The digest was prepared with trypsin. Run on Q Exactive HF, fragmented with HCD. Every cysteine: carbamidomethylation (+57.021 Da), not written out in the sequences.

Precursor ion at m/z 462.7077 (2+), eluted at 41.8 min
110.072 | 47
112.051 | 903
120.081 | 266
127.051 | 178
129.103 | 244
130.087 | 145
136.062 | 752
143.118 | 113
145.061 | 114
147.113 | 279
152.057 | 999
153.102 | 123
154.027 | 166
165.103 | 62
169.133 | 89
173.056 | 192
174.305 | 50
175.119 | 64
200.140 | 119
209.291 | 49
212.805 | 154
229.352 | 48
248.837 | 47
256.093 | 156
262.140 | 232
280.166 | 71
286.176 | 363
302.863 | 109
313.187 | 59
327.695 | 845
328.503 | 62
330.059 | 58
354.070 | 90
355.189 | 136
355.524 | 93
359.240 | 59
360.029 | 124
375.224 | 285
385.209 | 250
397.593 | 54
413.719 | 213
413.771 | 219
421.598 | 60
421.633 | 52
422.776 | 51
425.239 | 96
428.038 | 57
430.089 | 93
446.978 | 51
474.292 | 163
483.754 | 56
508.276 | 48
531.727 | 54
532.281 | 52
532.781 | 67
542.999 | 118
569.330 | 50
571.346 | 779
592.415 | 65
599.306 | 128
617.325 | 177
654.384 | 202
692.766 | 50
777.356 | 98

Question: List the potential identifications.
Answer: GDT[+79.9663]PVLDK
ID confidence: confident, 99%
Competing matches: none in contention

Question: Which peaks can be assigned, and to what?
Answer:
y1: 147.11
y2: 262.14
y3: 375.22
y4: 474.29
y5: 571.35
y5^2: 286.18
b2: 173.06
b3: 354.07
y1-H2O: 129.10
y1-NH3: 130.09
y6-H3PO4: 654.38
y6-H3PO4^2: 327.70
y7-H3PO4^2: 385.21
b3-H3PO4: 256.09
a2: 145.06
parent-H3PO4^2: 413.72
internal PVLD: 425.24

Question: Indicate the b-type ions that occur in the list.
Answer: b2 and b3.

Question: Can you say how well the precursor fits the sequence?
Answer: Referenced to the computed m/z of 462.7073, the error is +0.8 ppm.

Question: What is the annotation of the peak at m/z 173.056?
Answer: Ion b2 is the peak at m/z 173.056: the first 2 residues (GD), charge 1+.